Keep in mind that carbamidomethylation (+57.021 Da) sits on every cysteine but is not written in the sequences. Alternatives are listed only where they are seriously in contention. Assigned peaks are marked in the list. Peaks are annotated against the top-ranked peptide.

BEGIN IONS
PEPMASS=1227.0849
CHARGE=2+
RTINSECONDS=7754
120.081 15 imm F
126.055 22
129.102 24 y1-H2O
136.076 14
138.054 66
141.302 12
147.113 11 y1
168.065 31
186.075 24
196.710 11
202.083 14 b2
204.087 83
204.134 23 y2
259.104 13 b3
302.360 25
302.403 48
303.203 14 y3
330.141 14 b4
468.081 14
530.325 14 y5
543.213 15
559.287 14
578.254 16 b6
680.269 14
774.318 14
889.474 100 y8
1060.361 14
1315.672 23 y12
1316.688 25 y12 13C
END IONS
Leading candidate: NSGATFTEGSWSPELPFDNIVGK
Estimated probability: 90%
PTMs: none
Chemical formula: C110H161N27O37
Matched intensity: 42%
Observed mass: 2452.155 Da
Residues whose order the peaks leave open: N1-S2, T5-F6, T7-W11, S12-L15, P16-D18, N19-I20

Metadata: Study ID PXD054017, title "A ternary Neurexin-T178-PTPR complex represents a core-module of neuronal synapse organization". The study's record names Mus musculus and Rattus norvegicus. Experimental condition: material: brain membrane fraction; treatment: none (input membranes); method: Q Exactive HF-X, HCD top25. The proteins had been digested by trypsin. Acquired with HCD fragmentation.